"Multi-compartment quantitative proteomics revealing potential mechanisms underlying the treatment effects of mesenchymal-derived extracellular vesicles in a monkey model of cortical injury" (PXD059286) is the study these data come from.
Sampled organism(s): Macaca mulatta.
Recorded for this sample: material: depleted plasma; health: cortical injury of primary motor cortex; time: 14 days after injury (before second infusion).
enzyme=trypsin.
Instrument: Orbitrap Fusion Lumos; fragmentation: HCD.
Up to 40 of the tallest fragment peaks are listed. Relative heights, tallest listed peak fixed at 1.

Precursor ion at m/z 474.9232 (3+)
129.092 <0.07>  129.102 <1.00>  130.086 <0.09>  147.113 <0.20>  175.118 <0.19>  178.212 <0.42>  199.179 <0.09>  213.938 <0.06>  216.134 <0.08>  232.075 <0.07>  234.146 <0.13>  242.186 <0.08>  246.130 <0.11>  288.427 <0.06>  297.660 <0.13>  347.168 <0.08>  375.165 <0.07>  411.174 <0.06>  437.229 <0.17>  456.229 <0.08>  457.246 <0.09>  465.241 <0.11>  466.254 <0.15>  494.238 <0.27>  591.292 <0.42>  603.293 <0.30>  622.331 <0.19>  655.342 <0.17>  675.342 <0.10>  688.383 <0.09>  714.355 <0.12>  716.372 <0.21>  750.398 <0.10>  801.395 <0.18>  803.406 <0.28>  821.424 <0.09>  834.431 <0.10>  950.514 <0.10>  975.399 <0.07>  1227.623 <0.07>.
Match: LKC[+57.0215]ASLQKFGDR
Match probability: 0.99
Chemical formula: C61H103N19O18S
Monoisotopic mass: 1421.7449 Da
Mass error: +2.0 ppm
Explained intensity: 29%
Backbone bonds with an ion: 8 of 11
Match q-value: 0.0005
Labelled peaks: y1 (175.118); b2 (242.186); y3 (347.168); y11^3 (437.229); b4-17 (456.229); y4 (494.238); y10^2 (591.292); y5 (622.331); y11^2 (655.342); y6 (750.398); y8 (950.514)